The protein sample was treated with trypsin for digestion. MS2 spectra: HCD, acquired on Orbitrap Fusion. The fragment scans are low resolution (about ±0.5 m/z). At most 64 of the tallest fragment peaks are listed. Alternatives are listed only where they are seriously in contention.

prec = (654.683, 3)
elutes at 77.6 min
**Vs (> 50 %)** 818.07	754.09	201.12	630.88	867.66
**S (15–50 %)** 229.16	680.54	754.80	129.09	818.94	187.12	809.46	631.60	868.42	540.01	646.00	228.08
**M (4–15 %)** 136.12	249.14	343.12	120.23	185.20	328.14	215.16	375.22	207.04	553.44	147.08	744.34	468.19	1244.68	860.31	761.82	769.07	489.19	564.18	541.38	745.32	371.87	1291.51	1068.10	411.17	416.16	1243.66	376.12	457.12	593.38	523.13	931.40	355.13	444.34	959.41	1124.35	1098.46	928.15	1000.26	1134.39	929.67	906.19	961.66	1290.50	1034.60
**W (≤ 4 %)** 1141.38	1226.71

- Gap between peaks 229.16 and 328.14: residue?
  The observed gap, 98.98, agrees with the residue mass of valine (V), 99.07.

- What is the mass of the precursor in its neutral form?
  The m/z less the proton mass (1.00728), all multiplied by 3, is 1961.027 Da.

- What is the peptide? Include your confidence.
  DIVQFVPFRQFQNAPR
Est. probability: 0.99

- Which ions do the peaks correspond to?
  818.07 y13++, 754.09 y12++, 201.12 a2, 630.88 y10++, 867.66 y14++, 229.16 b2, 680.54 y11++, 343.12 y3, 120.23 immonium F, 328.14 b3, 744.34 b12-H2O++, 860.31 y7, 1243.66 y10-NH3, 457.12 y4

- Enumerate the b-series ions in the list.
  b2 and b3.